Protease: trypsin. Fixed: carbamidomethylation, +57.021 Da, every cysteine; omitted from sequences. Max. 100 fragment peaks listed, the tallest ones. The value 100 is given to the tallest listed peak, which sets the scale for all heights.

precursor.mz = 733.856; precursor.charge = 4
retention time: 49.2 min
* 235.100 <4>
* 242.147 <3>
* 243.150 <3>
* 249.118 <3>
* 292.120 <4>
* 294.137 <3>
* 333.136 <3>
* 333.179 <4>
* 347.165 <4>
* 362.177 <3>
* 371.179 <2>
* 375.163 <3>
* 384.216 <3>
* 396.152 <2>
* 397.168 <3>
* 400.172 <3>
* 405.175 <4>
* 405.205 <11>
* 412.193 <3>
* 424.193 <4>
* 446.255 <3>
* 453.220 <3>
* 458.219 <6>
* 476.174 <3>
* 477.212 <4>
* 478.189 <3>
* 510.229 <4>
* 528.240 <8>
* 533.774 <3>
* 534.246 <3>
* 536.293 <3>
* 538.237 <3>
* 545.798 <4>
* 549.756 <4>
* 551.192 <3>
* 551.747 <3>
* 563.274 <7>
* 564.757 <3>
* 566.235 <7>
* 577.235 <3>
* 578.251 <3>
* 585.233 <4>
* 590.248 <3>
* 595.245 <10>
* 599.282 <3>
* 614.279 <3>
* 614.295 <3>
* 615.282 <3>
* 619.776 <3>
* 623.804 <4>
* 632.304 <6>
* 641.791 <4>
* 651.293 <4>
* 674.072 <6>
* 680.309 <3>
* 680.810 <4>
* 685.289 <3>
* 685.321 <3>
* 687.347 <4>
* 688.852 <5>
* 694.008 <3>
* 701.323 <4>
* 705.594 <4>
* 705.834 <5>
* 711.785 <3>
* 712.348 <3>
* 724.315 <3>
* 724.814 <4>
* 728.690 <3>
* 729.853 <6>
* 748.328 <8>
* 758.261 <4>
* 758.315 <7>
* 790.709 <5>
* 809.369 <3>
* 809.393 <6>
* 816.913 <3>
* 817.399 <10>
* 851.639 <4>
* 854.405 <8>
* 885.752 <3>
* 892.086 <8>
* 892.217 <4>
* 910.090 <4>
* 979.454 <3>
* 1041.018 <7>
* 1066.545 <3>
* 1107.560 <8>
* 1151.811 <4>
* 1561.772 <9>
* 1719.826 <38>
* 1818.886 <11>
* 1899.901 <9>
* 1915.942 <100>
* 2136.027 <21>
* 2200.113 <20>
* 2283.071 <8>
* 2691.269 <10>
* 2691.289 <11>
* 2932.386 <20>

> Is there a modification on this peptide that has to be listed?
None.

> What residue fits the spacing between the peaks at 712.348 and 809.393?
The residue mass of proline (P) is 97.053, which matches the gap of 97.045.

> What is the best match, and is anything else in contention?
IQYGTSFGYPVSAMGAHVSAVPNHQTGR, probability 99%

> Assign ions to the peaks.
b2 = 242.147; y7 2+ = 405.205; internal-HQTG = 424.193; y10 2+ = 533.774; b5 = 563.274; b6-H2O = 632.304; y13 2+ = 687.347; y6 = 712.348; y23 3+ = 790.709; y7 = 809.393; y16 2+ = 816.913; b8 = 854.405; y10 = 1066.545; y15 = 1561.772; y17 = 1719.826; y18 = 1818.886; y19 = 1915.942; y21 = 2136.027; y22 = 2283.071; y26 = 2691.269; precursor = 2932.386

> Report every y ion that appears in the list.
y6, y7, y10, y13, y15, y16, y17, y18, y19, y21, y22, y23 and y26.